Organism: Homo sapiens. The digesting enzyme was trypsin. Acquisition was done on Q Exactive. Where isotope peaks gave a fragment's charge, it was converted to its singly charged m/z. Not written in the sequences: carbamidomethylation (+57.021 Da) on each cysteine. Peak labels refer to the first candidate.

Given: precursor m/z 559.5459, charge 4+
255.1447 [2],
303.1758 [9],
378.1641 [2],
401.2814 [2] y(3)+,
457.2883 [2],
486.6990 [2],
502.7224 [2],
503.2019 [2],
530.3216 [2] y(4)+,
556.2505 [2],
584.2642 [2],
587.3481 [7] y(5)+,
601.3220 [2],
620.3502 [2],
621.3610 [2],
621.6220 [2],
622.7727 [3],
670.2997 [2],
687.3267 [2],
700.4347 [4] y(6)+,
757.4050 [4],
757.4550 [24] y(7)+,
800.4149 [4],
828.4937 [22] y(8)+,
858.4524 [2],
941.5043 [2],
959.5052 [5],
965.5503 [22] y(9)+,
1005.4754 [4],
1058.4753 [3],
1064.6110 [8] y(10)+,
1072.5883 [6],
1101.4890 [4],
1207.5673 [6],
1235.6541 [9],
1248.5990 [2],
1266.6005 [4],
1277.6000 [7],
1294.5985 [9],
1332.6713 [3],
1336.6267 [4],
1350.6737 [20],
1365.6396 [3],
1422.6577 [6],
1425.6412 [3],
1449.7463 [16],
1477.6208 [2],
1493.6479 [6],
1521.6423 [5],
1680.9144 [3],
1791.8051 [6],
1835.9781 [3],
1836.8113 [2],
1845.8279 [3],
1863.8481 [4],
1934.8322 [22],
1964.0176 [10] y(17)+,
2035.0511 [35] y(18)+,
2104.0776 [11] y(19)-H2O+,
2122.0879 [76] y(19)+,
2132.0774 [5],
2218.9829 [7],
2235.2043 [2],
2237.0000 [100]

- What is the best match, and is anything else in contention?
  LSAEQLRDEEVHAGLGELLR 99%